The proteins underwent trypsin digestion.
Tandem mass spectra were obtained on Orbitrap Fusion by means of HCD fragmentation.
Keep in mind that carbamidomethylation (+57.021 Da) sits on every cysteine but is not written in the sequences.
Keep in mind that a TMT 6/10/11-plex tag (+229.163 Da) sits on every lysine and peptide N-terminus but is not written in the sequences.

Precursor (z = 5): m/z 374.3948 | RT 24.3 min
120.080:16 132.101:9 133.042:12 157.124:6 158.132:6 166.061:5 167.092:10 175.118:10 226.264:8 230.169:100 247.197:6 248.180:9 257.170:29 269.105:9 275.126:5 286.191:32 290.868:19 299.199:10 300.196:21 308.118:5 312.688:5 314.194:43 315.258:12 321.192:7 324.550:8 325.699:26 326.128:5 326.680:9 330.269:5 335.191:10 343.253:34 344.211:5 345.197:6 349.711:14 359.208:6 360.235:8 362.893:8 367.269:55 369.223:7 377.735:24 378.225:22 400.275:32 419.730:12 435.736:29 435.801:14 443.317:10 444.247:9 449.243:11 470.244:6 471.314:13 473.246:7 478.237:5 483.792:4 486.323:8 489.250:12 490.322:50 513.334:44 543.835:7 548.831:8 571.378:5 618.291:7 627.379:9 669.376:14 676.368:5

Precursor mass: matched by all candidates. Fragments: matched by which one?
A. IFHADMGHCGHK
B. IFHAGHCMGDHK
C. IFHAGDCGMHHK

Option C. Count of matched b and y ions: 7 for A, 8 for B and 11 for C.

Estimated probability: 99%
Peak identities: 513.334 y2; 257.170 y2^2+; 325.699 y3^2+; 419.730 y5^2+; 343.253 b1; 490.322 b2; 627.379 b3; 314.194 b3^2+; 349.711 b4^2+; 378.225 b5^2+; 435.736 b6^2+; 315.258 a1; 326.128 int GMH; 120.080 imm F; 133.042 imm C(cam); 230.169 intact tag